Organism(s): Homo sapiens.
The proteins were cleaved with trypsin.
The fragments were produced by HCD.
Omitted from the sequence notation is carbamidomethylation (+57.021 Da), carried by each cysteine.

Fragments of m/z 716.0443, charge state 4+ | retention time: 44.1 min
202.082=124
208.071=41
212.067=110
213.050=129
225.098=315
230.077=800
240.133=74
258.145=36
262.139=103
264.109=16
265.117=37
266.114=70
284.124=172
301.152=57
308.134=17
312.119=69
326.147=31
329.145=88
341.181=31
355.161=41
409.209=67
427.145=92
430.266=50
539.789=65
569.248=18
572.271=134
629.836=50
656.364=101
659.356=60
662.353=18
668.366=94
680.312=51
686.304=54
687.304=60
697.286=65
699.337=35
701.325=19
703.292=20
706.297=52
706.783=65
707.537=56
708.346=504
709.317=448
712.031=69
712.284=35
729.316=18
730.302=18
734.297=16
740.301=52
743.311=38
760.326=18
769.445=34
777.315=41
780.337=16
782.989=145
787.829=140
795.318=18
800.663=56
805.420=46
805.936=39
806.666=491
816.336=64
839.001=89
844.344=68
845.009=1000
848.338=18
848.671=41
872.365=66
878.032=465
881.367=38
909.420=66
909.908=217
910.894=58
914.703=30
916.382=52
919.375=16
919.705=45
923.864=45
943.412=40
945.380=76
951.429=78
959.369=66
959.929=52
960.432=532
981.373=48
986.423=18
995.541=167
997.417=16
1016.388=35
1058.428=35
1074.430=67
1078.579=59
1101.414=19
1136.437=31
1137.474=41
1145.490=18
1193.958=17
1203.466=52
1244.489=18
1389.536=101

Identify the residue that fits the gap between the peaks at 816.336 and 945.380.
The step is 129.044; glutamate (E) has residue mass 129.043 and matches it.

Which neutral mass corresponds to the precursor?
By the relation M = (m/z − 1.00728) × 4, M is 2860.148 Da.

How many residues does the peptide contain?
24 residues.

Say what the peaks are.
y2 +DK = 262.139, y3 +F = 409.209, y4 +Y = 572.271, y5 +D = 687.304, y6 +E = 816.336, y7 +E = 945.380, y8 +E = 1074.430, y9 +E = 1203.466, y11 +GE = 1389.536, y13++ +GK = 787.829, y17+++ = 697.286, y18+++ +E = 740.301, y19+++ +Q = 782.989, y20+++ +A = 806.666, y21+++ +D = 845.009, y22+++ +V = 878.032, b2 +DN = 230.077, b3 +V = 329.145, b2-H2O = 212.067, b2-NH3 = 213.050, b3-NH3 = 312.119, b4-NH3 = 427.145, b20-H2O++ = 1136.437, a2 = 202.082, a3 = 301.152

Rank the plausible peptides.
DNVDAQEREDDGKGEEEEEDYFDK [almost certain]

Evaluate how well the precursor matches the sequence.
The calculated m/z comes out at 716.0431, for an error of +1.7 ppm.

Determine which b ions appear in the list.
b2 and b3.